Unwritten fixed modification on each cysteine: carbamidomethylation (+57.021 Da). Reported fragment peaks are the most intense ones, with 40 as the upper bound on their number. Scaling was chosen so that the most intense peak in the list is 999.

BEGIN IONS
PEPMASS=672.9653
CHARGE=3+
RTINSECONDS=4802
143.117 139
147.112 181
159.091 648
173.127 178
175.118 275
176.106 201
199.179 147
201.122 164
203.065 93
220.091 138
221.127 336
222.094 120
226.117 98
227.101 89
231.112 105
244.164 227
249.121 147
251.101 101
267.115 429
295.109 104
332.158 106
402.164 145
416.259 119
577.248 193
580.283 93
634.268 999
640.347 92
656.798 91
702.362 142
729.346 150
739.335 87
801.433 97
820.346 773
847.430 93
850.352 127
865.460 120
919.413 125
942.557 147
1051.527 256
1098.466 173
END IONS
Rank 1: FTTFDKDQDVWGGNCAR, probable, 90%
PTMs: only the fixed ones; Chemical formula: C87H125N25O29S; Monoisotopic mass: 2015.8796 Da; Matched intensity: 50%; Cleavages seen: 6 of 16; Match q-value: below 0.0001; Neutral mass: 2015.874 Da
Interpreted peaks: imm. W 159.091, y1 175.118, a2 221.127, b2-H2O 231.112, b2 249.121, b3-H2O 332.158, y7-NH3++ 402.164, y5 577.248, y6 634.268, y7 820.346, y8 919.413, b9 1098.466

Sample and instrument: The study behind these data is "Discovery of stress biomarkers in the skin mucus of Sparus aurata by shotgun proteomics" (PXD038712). organism=Sparus aurata. The proteins had been digested by trypsin. Analysis was carried out on Q Exactive.